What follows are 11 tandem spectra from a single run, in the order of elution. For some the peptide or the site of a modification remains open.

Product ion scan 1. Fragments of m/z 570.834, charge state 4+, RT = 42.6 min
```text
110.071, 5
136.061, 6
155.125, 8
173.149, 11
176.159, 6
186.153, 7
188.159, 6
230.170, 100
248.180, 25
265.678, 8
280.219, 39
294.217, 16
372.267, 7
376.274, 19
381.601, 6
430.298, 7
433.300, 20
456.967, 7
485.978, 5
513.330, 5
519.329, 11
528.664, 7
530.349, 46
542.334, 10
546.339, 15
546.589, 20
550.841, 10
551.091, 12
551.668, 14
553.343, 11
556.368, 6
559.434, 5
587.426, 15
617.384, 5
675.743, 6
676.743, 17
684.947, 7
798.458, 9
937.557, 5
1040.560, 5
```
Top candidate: (+229.16)-K(+229.16)PTK(+229.16)PES(+79.97)QSPGK(+229.16) (0.65); (+229.16)-K(+229.16)PTK(+229.16)PESQS(+79.97)PGK(+229.16) (0.30)
The fragments leave the site open.
What each peak is (first sequence): 230.170 [intact tag]; 530.349 [y3]; 433.300 [y2]; 546.589 [parent-H3PO4++++ iso1]; 376.274 [y1]; 294.217 [b1++]; 546.339 [parent-H3PO4++++]; 587.426 [b1]; 798.458 [y11-H3PO4++]; 265.678 [y3++]; 684.947 [b6++]; 456.967 [b6+++]; 381.601 [b4+++]; 556.368 [internal-PTK(+229.16)]; 617.384 [y4]; 1040.560 [y8-H3PO4]; 513.330 [y3-NH3]; 559.434 [a1]

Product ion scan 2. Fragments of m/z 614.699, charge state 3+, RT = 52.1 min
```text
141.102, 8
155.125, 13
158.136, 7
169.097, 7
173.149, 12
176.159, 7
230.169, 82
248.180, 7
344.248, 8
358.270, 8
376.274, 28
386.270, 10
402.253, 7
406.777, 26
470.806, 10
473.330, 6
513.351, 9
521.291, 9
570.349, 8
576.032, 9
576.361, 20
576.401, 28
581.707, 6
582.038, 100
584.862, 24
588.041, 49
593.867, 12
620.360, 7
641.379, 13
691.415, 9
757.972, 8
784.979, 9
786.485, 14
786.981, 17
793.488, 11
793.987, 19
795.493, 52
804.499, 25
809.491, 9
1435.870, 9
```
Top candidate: (+229.16)-RK(+229.16)S(+79.97)QLDSLK(+229.16) (0.99)
What each peak is: 582.038 [parent-H3PO4+++]; 230.169 [intact tag]; 376.274 [y1]; 406.777 [b3-H3PO4++]; 804.499 [y5]; 584.862 [b6-H3PO4++]; 786.485 [y5-H2O]; 470.806 [b4-H3PO4++]; 386.270 [b1]; 691.415 [y4]

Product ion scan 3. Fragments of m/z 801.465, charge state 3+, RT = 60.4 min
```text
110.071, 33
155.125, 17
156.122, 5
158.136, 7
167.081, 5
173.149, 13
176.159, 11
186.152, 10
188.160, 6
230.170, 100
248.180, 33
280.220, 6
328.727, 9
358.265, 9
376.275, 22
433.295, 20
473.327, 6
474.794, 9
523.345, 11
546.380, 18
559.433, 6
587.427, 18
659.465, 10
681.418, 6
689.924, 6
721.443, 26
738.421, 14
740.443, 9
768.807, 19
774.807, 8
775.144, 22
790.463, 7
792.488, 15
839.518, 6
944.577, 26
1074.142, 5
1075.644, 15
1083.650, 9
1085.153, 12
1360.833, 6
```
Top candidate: (+229.16)-K(+229.16)LEDVK(+229.16)NS(+79.97)PTFK(+229.16) (0.99)
What each peak is: 230.170 [intact tag]; 944.577 [b4]; 721.443 [y4]; 376.275 [y1]; 768.807 [parent-H3PO4+++]; 587.427 [b1]; 792.488 [b8-H3PO4++]; 523.345 [y2]; 358.265 [y1-H2O]; 790.463 [y5-H3PO4]; 559.433 [a1]; 1360.833 [y8-H3PO4]

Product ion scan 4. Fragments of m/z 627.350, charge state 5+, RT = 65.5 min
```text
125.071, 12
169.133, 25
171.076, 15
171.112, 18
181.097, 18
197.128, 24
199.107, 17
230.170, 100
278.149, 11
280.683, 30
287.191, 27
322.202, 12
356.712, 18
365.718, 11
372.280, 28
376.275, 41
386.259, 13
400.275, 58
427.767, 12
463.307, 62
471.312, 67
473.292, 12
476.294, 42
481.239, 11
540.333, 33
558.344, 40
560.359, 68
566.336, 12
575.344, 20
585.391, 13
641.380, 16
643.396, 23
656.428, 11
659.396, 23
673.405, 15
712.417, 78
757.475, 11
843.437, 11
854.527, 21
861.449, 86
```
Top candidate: (+229.16)-GIASTSDPPTANIK(+229.16)PTPVVST(+79.97)PSK(+229.16) (0.90)
What each peak is: 230.170 [intact tag]; 861.449 [b7]; 560.359 [y3]; 471.312 [b3]; 463.307 [y2]; 400.275 [b2]; 376.275 [y1]; 558.344 [b4]; 540.333 [b4-H2O]; 280.683 [y3++]; 372.280 [a2]; 287.191 [b1]; 169.133 [internal-PV-CO]; 197.128 [internal-PV]; 659.396 [b5]; 643.396 [y4-H3PO4]; 854.527 [internal-PTANIK(+229.16)]; 171.112 [internal-PT-CO]; 181.097 [internal-PT-H2O]; 199.107 [internal-PT]; 641.380 [b5-H2O]; 585.391 [internal-NIK(+229.16)]; 322.202 [y4-H3PO4++]; 656.428 [internal-ANIK(+229.16)]; 481.239 [internal-PPTAN]; 843.437 [b7-H2O]; 365.718 [y5-H3PO4++]

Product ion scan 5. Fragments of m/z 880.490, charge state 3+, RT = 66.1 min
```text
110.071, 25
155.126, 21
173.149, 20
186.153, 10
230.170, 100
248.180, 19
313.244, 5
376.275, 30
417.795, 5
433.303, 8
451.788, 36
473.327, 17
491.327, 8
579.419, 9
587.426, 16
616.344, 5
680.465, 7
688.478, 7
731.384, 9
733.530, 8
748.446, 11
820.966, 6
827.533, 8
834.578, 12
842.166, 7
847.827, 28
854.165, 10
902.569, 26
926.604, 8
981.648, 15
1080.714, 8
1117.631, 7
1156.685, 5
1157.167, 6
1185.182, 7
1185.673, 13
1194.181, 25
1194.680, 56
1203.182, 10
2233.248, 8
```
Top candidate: (+229.16)-K(+229.16)TVDMES(+79.97)TEVFTK(+229.16)K(+229.16) (0.90); (+229.16)-K(+229.16)TVDMEST(+79.97)EVFTK(+229.16)K(+229.16) (0.05)
The fragments leave the site open.
What each peak is (first sequence): 230.170 [intact tag]; 451.788 [b4++]; 376.275 [y1]; 847.827 [parent-H3PO4+++]; 902.569 [b4]; 587.426 [b1]; 981.648 [y4]; 834.578 [y3]; 731.384 [b9-H3PO4++]; 491.327 [y4++]; 1080.714 [y5]; 733.530 [y2]; 688.478 [b2]; 616.344 [b7-H3PO4++]; 417.795 [y3++]

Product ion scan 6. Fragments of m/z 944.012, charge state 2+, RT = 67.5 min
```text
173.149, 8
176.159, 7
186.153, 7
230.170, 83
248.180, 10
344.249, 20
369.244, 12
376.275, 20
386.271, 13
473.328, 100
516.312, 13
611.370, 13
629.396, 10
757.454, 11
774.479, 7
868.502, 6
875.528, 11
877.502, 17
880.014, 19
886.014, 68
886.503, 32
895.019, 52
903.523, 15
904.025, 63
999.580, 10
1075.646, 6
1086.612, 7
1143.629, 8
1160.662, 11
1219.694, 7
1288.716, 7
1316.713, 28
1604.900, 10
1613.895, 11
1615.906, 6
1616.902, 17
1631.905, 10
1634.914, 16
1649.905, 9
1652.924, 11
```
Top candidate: (+229.16)-RFIQELSGSS(+79.97)PK(+229.16) (0.90); (+229.16)-RFIQELSGS(+79.97)SPK(+229.16) (0.05)
The fragments leave the site open.
What each peak is (first sequence): 473.328 [y2]; 230.170 [intact tag]; 895.019 [parent-H3PO4++]; 886.503 [b5-NH3]; 1316.713 [b10-H3PO4]; 376.275 [y1]; 903.523 [b5]; 386.271 [b1]; 516.312 [b2-NH3]; 875.528 [a5]; 757.454 [b4-NH3]; 1160.662 [b8]; 629.396 [b3-NH3]; 999.580 [b6-NH3]; 1143.629 [b8-NH3]; 774.479 [b4]; 1086.612 [b7-NH3]

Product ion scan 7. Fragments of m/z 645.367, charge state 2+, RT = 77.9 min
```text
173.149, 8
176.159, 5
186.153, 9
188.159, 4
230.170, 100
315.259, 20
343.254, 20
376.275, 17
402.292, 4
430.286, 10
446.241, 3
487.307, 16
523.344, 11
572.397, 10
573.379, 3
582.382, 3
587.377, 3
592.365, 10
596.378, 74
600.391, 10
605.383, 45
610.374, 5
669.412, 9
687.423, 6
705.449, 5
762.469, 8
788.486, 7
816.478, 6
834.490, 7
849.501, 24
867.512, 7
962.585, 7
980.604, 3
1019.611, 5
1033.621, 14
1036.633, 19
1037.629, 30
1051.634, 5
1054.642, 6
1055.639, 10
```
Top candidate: (+229.16)-LSGLS(+79.97)FK(+229.16) (0.99)
What each peak is: 230.170 [intact tag]; 596.378 [parent-H3PO4++]; 849.501 [y6-H3PO4]; 343.254 [b1]; 315.259 [a1]; 376.275 [y1]; 487.307 [b3]; 523.344 [y2]; 600.391 [b4]; 430.286 [b2]; 592.365 [y3-H3PO4]; 572.397 [a4]; 669.412 [b5-H3PO4]; 762.469 [y5-H3PO4]; 816.478 [b6-H3PO4]; 705.449 [y4-H3PO4]; 402.292 [a2]; 582.382 [b4-H2O]

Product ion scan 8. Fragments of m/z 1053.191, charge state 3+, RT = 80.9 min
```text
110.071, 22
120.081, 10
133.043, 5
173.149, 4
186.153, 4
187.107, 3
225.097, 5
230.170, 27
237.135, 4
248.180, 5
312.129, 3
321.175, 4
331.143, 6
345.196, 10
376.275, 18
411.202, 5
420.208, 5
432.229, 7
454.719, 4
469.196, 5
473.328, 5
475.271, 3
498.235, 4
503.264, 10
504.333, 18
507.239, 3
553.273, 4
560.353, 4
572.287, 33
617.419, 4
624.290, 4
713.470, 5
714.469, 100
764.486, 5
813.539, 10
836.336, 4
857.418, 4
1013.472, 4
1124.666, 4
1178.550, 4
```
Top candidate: (+229.16)-DSAS(+79.97)PSTSSFC(+57.02)LGVSVAASSHVPIQK(+229.16) (0.85)
What each peak is: 714.469 [y4]; 572.287 [b4-H3PO4]; 230.170 [intact tag]; 110.071 [immonium H]; 504.333 [y2]; 376.275 [y1]; 503.264 [b3]; 345.196 [b1]; 813.539 [y5]; 120.081 [immonium F]; 432.229 [b2]; 331.143 [internal-C(+57.02)LG]; 133.043 [immonium C(cam)]; 225.097 [internal-SH]; 617.419 [y3]; 1178.550 [b10-H3PO4]; 237.135 [internal-HV]; 836.336 [b6-H2O]; 857.418 [b7-H3PO4]; 1124.666 [y8]; 475.271 [a3]; 312.129 [internal-SSH]; 187.107 [internal-VS]

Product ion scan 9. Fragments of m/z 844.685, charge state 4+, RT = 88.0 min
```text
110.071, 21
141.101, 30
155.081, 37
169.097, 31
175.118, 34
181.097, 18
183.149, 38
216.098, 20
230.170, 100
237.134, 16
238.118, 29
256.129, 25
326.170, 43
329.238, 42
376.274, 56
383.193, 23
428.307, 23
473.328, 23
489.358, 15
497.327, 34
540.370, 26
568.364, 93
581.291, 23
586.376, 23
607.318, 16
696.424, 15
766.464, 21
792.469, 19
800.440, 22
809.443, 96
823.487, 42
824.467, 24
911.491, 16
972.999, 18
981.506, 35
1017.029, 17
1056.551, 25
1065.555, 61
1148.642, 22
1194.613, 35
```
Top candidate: (+229.16)-VVS(+79.97)APTGPLDPASAADGLPRPWSPPPTGSLR (0.60); (+229.16)-VVSAPT(+79.97)GPLDPASAADGLPRPWSPPPTGSLR (0.30)
The fragments leave the site open.
What each peak is (first sequence): 230.170 [intact tag]; 809.443 [y15++]; 568.364 [b4-H3PO4]; 1065.555 [y21++]; 326.170 [internal-PLD]; 823.487 [b7-H3PO4]; 329.238 [b1]; 155.081 [internal-GP]; 981.506 [y19++]; 1194.613 [y11]; 497.327 [b3-H3PO4]; 175.118 [y1]; 169.097 [internal-AP]; 141.101 [internal-AP-CO]; 238.118 [internal-PTG-H2O]; 256.129 [internal-PTG]; 1056.551 [y21-H2O++]; 824.467 [y8]; 428.307 [b2]; 581.291 [internal-PTGPLD]; 383.193 [internal-GPLD]; 800.440 [y15-H2O++]; 1148.642 [b10-H3PO4]; 766.464 [b6-H3PO4]; 972.999 [y19-NH3++]; 1017.029 [y20++]; 911.491 [y9]

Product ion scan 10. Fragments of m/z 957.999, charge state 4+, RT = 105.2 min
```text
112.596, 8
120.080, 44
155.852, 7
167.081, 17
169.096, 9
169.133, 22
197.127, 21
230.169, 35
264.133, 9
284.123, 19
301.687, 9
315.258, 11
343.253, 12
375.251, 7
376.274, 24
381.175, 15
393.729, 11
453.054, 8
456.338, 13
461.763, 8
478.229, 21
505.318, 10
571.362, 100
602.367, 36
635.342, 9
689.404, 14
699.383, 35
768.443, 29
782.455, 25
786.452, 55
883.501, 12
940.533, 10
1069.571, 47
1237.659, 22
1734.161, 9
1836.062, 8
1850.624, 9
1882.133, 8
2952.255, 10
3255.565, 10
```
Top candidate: (+229.16)-ILDPNTGEPAPVLSS(+79.97)PPPADVSTFLAFPSPEK(+229.16) (0.55); (+229.16)-ILDPNTGEPAPVLS(+79.97)SPPPADVSTFLAFPSPEK(+229.16) (0.15); (+229.16)-ILDPNTGEPAPVLSSPPPADVS(+79.97)TFLAFPSPEK(+229.16) (0.10); (+229.16)-ILDPNTGEPAPVLSSPPPADVST(+79.97)FLAFPSPEK(+229.16) (0.10)
The fragments leave the site open.
What each peak is (first sequence): 571.362 [b3]; 786.452 [y5]; 1069.571 [b8]; 120.080 [immonium F]; 602.367 [y3]; 230.169 [intact tag]; 768.443 [y5-H2O]; 782.455 [b5]; 376.274 [y1]; 1237.659 [b10]; 169.133 [internal-PV-CO]; 197.127 [internal-PV]; 478.229 [internal-PPPAD]; 284.123 [internal-GEP]; 381.175 [internal-PPAD]; 689.404 [y4]; 456.338 [b2]; 883.501 [b6]; 343.253 [b1]; 393.729 [y5++]; 315.258 [a1]; 505.318 [y2]; 940.533 [b7]; 301.687 [y3++]; 169.096 [internal-PA]

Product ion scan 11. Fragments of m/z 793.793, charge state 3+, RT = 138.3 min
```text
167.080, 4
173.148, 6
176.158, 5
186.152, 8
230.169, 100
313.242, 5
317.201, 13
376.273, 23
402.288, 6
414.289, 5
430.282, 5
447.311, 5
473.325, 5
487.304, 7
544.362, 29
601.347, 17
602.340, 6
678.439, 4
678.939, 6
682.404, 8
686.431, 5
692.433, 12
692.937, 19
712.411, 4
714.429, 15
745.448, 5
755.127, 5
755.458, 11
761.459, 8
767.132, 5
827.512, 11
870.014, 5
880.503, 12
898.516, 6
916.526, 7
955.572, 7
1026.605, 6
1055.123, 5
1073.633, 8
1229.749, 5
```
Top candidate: (+229.16)-SLGNILQAK(+229.16)PTSS(+79.97)PAK(+229.16) (0.65); (+229.16)-SLGNILQAK(+229.16)PTS(+79.97)SPAK(+229.16) (0.20); (+229.16)-SLGNILQAK(+229.16)PT(+79.97)SSPAK(+229.16) (0.15)
The fragments leave the site open.
What each peak is (first sequence): 230.169 [intact tag]; 544.362 [y3]; 376.273 [y1]; 692.937 [b9++ iso1]; 601.347 [b4]; 714.429 [b5]; 317.201 [b1]; 692.433 [b9++]; 827.512 [b6]; 955.572 [b7]; 487.304 [b3]; 1026.605 [b8]; 898.516 [y7-H3PO4]; 402.288 [a2]; 447.311 [y2]; 686.431 [a5]; 430.282 [b2]

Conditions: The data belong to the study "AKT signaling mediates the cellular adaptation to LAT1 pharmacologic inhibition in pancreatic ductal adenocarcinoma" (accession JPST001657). The sample is from Homo sapiens. Protease: trypsin. The measurements were made on Q Exactive.